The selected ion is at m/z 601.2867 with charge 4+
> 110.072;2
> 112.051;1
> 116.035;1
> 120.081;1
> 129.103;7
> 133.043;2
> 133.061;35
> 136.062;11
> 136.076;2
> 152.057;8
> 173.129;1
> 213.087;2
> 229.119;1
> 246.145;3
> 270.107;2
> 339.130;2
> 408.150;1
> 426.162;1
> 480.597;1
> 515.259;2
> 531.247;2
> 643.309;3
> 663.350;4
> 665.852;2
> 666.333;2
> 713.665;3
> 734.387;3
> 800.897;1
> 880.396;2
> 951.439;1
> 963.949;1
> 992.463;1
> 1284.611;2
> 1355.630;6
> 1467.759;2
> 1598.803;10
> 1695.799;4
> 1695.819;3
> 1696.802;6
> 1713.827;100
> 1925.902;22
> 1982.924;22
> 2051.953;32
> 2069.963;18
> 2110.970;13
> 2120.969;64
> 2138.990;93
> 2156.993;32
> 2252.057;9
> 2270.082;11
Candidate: RESAAQKFQRQHMDPDGSSIN
Conf.: 99%
Modifications: none | Chemical formula: C98H156N34O35S | Calculated mass: 2401.1193 Da | Mass error: -0.7 ppm | Explained intensity: 75% | Cleavages seen: 11 of 20 | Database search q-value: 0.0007 | From protein: Ribonuclease pancreatic (Rnase1, P00683) | Taxon: Mus musculus | Observed mass: 2401.118 Da | Order not fixed by the main ion series: R1-A5, K7-Q11, P15-D16
Peak annotations: 110.072 [imm. H], 116.035 [y1-NH3+], 120.081 [imm. F], 133.061 [y1+], 213.087 [internal-DP], 229.119 [y2-NH3+], 246.145 [y2+], 270.107 [internal-PDG], 515.259 [b5+], 643.309 [b6+], 665.852 [b11++], 734.387 [b12++], 1467.759 [b12+], 1598.803 [b13+], 1695.819 [b14-H2O+], 1696.802 [b14-NH3+], 1713.827 [b14+], 1925.902 [b16+], 1982.924 [b17+], 2051.953 [b18-H2O+], 2069.963 [b18+], 2138.990 [b19-H2O+], 2156.993 [b19+], 2252.057 [b20-H2O+], 2270.082 [b20+]

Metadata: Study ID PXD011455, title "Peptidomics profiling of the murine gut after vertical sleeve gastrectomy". Source species: Mus musculus. Recorded for this sample: extract: 80% acetonitrile supernatant, HLB solid phase extraction, reduced and alkylated peptides. Measurement was carried out with no protease digestion. Spectra were acquired on Q Exactive.